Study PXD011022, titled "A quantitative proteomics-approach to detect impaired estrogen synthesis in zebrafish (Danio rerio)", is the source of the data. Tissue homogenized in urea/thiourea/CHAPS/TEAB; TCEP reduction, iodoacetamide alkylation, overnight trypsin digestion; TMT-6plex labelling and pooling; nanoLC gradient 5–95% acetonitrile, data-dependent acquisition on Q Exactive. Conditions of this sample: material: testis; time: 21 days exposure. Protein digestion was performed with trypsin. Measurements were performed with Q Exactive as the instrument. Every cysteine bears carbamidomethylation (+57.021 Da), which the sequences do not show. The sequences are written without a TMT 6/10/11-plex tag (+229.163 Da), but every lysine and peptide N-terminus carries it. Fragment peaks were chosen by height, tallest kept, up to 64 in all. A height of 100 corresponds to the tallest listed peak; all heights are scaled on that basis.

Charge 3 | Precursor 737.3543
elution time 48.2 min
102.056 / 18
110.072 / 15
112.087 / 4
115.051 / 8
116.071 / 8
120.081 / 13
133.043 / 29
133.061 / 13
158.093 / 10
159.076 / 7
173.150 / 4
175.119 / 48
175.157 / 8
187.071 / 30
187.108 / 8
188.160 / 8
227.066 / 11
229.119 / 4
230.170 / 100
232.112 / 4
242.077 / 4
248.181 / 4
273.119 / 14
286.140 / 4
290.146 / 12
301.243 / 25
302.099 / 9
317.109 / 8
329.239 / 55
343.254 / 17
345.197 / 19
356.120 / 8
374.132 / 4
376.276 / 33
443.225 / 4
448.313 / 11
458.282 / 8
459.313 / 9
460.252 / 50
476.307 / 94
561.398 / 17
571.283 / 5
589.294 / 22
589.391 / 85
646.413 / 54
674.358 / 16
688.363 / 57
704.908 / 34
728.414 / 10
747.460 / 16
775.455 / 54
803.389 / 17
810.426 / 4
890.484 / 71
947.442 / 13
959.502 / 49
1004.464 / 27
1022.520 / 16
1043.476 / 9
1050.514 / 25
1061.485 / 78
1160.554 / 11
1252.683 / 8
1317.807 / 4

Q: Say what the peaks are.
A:
230.17,tag ion
476.31,b2
589.39,b3
1061.49,y11
890.48,b6
688.36,y6
329.24,b1
646.41,b4
775.46,b5
460.25,y4
175.12,y1
187.07,internal GE
133.04,Imm-C(cam)
1004.46,y10
301.24,a1
1050.51,b7
589.29,y5
102.06,Imm-E
803.39,y7
561.40,a3
1022.52,a7
747.46,a5
273.12,y2-NH3
120.08,Imm-F
947.44,y9
290.15,y2
448.31,a2
1160.55,y12
158.09,y1-NH3
302.10,internal GED
1043.48,y11-H2O
317.11,internal GGSD
115.05,internal GG
159.08,internal GE-CO
571.28,y5-H2O
443.23,y4-NH3
112.09,Imm-R-NH3
286.14,internal VEG
229.12,internal VE

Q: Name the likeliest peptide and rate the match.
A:
1) VFIGEDCVGGGSDVEGLDR - 0.99

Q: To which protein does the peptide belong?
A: Glrx protein (glrx, Q5XJ42), residues 72 to 90.

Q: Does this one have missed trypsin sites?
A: No, none.

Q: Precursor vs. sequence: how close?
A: The calculated m/z is 737.3581, so the error is -5.1 ppm.

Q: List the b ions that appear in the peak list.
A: b1, b2, b3, b4, b5, b6 and b7.